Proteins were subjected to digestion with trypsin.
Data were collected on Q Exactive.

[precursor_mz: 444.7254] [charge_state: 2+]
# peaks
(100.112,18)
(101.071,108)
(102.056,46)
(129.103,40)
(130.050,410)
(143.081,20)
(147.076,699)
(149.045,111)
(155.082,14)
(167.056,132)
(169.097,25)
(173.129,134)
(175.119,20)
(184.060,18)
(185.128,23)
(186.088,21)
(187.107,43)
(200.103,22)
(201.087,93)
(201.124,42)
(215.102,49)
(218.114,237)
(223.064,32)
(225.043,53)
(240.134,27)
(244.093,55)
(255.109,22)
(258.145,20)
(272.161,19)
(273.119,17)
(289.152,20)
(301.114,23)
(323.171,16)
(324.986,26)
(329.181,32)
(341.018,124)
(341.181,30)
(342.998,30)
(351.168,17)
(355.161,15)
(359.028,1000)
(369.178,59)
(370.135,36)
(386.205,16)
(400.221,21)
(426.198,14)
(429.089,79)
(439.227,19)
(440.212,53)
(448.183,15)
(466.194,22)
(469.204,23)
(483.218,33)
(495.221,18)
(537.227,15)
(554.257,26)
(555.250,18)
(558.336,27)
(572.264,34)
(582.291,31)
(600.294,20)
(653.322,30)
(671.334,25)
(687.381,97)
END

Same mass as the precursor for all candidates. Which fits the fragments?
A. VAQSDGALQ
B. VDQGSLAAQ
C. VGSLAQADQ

Option B. b and y ions that find a matching peak: 2 for A, 6 for B and 1 for C.

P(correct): 90%
Annotated peaks:
| m/z | ion |
|---|---|
| 147.076 | y(1)+ +Q |
| 218.114 | y(2)+ +A |
| 289.152 | y(3)+ +A |
| 215.102 | b(2)+ +VD |
| 600.294 | b(6)+ |
| 671.334 | b(7)+ +A |
| 130.050 | y(1)-NH3+ |
| 200.103 | y(2)-H2O+ |
| 201.087 | y(2)-NH3+ |
| 469.204 | b(5)-H2O+ |
| 582.291 | b(6)-H2O+ |
| 653.322 | b(7)-H2O+ |
| 187.107 | a(2)+ |
| 240.134 | int(GSL-H2O) |
| 255.109 | int(QGS-H2O) |
| 258.145 | int(GSL) |
| 272.161 | int(SLA) |
| 273.119 | int(QGS) |
| 301.114 | int(DQG) |
| 329.181 | int(GSLA) |
| 386.205 | int(QGSL) |
| 101.071 | immonium Q |